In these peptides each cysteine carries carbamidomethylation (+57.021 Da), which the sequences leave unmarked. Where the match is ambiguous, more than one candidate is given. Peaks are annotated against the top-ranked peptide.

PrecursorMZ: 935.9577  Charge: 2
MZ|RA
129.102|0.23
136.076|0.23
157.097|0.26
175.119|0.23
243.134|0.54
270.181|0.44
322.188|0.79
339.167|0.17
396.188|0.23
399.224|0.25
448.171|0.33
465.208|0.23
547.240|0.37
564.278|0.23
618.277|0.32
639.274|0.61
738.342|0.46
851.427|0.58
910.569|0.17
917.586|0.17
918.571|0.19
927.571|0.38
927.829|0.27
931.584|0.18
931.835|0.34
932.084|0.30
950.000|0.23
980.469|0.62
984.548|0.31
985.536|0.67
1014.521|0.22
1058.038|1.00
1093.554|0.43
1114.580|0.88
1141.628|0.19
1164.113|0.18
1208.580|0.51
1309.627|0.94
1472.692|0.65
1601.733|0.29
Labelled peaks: {"129.10": "a2", "136.08": "immonium Y", "157.10": "b2", "175.12": "y1", "243.13": "internal LE", "270.18": "b3", "322.19": "y2", "399.22": "b4", "639.27": "y5", "738.34": "y6", "851.43": "y7", "980.47": "y8", "1093.55": "y9", "1208.58": "y10", "1309.63": "y11", "1472.69": "y12", "1601.73": "y13"}
Suggested sequence: GVLEYTDLELVSS[Formyl]DFR - 0.40; alternatively GVLEYTDLELVS[Formyl]SDFR - 0.40
These differ only in where the modification sits.
Measured neutral mass: 1869.901 Da

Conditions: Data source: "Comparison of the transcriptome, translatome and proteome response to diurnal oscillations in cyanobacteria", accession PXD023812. Sample origin: Synechocystis sp. PCC 6803 substr. GT-I. Proteins were cut into peptides with trypsin. Measured on Q Exactive HF (HCD).